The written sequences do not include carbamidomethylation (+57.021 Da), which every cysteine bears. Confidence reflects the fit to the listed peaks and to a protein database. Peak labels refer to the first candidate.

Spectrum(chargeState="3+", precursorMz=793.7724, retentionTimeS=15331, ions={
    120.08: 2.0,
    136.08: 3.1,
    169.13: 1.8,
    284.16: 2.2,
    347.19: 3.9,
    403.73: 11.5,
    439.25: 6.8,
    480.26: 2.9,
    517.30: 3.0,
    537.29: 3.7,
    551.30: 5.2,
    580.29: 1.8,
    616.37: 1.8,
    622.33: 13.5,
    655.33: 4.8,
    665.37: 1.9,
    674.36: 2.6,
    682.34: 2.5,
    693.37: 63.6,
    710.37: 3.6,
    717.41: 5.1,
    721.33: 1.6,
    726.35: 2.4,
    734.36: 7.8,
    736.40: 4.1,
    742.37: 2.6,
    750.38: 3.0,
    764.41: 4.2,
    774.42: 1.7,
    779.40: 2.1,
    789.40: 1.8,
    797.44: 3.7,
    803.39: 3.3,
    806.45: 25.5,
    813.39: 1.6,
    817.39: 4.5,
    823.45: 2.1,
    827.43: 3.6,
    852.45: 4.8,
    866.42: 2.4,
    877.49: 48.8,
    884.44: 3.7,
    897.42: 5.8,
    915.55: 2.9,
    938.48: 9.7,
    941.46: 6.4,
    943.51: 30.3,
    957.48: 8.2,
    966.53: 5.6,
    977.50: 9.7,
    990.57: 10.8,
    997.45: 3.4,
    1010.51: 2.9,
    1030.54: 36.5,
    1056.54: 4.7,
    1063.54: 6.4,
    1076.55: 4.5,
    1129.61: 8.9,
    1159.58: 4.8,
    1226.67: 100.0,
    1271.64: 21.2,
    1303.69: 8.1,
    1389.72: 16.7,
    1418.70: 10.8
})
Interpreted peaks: 136.08: Imm-Y | 284.16: internal PVS | 347.19: b8^2 | 403.73: b9^2 | 439.25: b10^2 | 480.26: b5 | 517.30: y5 | 551.30: b6 | 616.37: y6 | 622.33: b7 | 655.33: internal PETVLD | 665.37: a8 | 693.37: b8 | 717.41: y7 | 806.45: b9 | 877.49: b10 | 943.51: y9 | 990.57: b11 | 1030.54: y10 | 1129.61: y11 | 1226.67: y12 | 1389.72: y13
Ranked matches:
  SHAAIAAAIALYPVSPETVLDAAK	99%
Mods: none | Molecular formula: C108H175N27O33 | Mass error: +4.5 ppm | Share of listed intensity explained: 68% | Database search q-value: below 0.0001 | Order not fixed by the main ion series: S1-I5, P16-E17, L20-K24

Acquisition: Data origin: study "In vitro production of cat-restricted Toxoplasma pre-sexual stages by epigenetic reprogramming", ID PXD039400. The study covers Homo sapiens and Toxoplasma gondii RH. Experimental condition: strain: RH AP2XII-1 mAID / AP2XI-2 mAID; material: infected human foreskin fibroblast cells; genotype: AP2XII-1 and AP2XI-2 conditional double knockdown (auxin-inducible degron); treatment: indole-3-acetic acid (AP2 depletion); time: 48 h; medium: DMEM with 10% fetal bovine serum. Cleaved with trypsin. Recorded on Q Exactive HF.